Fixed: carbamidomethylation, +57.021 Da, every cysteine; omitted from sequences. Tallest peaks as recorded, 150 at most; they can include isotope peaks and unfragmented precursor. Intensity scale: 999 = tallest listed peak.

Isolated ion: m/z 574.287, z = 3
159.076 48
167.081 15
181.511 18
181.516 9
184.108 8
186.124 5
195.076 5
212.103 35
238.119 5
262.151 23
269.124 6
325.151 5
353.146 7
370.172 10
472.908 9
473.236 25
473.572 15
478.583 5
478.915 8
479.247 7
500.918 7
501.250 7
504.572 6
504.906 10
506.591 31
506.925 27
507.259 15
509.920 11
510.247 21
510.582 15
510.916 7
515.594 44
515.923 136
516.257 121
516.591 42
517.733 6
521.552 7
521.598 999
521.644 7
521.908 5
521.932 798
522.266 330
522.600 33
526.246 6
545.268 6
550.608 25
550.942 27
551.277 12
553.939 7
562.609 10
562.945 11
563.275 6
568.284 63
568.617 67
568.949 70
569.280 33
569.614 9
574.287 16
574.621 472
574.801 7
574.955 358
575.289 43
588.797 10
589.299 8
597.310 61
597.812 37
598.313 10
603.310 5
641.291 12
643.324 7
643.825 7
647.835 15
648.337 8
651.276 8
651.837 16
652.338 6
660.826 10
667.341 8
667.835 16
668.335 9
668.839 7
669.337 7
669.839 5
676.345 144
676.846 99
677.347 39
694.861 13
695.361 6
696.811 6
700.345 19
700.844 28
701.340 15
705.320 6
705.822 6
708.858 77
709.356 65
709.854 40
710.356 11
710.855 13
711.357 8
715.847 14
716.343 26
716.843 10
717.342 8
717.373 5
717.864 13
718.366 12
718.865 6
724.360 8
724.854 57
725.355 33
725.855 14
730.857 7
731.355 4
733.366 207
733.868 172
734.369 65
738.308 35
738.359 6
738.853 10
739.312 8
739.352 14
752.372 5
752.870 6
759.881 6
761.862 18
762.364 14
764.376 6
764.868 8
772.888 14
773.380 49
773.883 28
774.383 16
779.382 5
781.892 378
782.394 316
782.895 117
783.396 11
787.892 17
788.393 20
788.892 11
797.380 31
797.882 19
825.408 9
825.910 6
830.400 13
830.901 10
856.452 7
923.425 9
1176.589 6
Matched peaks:
597.31,y11(2+)
647.84,y12(2+)
676.35,y13(2+)
733.37,y14(2+)
781.89,y15(2+)
521.60,y15(3+)
825.41,y16(2+)
550.61,y16(3+)
159.08,b2
370.17,b4
787.89,b16(2+)
1176.59,y11-NH3
588.80,y11-NH3(2+)
667.34,y13-H2O(2+)
667.84,y13-NH3(2+)
724.36,y14-H2O(2+)
724.85,y14-NH3(2+)
772.89,y15-H2O(2+)
773.38,y15-NH3(2+)
238.12,b3-H2O
353.15,b4-NH3
705.32,b8-NH3
779.38,b16-NH3(2+)
568.28,p-H2O(3+)
574.29,p(3+)
269.12,PNG internal
521.93,y15(3+)+i
522.27,y15(3+)+2i
522.60,y15(3+)+3i
550.94,y16(3+)+i
551.28,y16(3+)+2i
568.62,p-H2O(3+)+i
568.95,p-H2O(3+)+2i
569.28,p-H2O(3+)+3i
589.30,y11-NH3(2+)+i
597.81,y11(2+)+i
598.31,y11(2+)+2i
648.34,y12(2+)+i
668.34,y13-NH3(2+)+i
668.84,y13-NH3(2+)+2i
669.34,y13-NH3(2+)+3i
676.85,y13(2+)+i
677.35,y13(2+)+2i
725.36,y14-NH3(2+)+i
725.86,y14-NH3(2+)+2i
733.87,y14(2+)+i
734.37,y14(2+)+2i
773.88,y15-NH3(2+)+i
774.38,y15-NH3(2+)+2i
782.39,y15(2+)+i
782.90,y15(2+)+2i
783.40,y15(2+)+3i
788.39,b16(2+)+i
788.89,b16(2+)+2i
825.91,y16(2+)+i
Sequence: ASPNGTPPRRPSNAGNQ
Confidence: 0.90
Lower-ranked matches: nothing close
Modifications: none
Share of listed intensity explained: 66%
From protein: Cytoplasmic dynein 2 light intermediate chain 1 (D1BLIC, Q7XA07)
Protein positions: 411-427
Protein's organism: Chlamydomonas reinhardtii
Precursor neutral mass: 1719.839 Da
Order not fixed by the main ion series: P7-N16
Probably co-isolated: KALQTEQGKSEMESR, charge 3, m/z 574.62; its peaks: y2 262.15, y5 651.28, y6 738.31, b8 856.45, y8 923.43

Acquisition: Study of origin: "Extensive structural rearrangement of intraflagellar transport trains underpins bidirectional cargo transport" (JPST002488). The sample analysed here came from Chlamydomonas reinhardtii. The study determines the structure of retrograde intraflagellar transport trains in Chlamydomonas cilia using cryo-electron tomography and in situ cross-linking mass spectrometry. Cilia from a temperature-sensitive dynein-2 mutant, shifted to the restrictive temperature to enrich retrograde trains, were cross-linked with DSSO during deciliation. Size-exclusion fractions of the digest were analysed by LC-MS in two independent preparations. Sample details: strain: CC-4422 (dhc1b-3, mt+); genotype: dhc1b-3 temperature-sensitive dynein-2 heavy chain mutant; material: cilia; treatment: 34 °C for 10 hours, in situ DSSO cross-linking; medium: Tris-acetate-phosphate (TAP); extract: DSSO cross-linked peptides, size exclusion chromatography fraction; fraction: SEC B12. The digestion used trypsin. Instrument = Orbitrap Eclipse.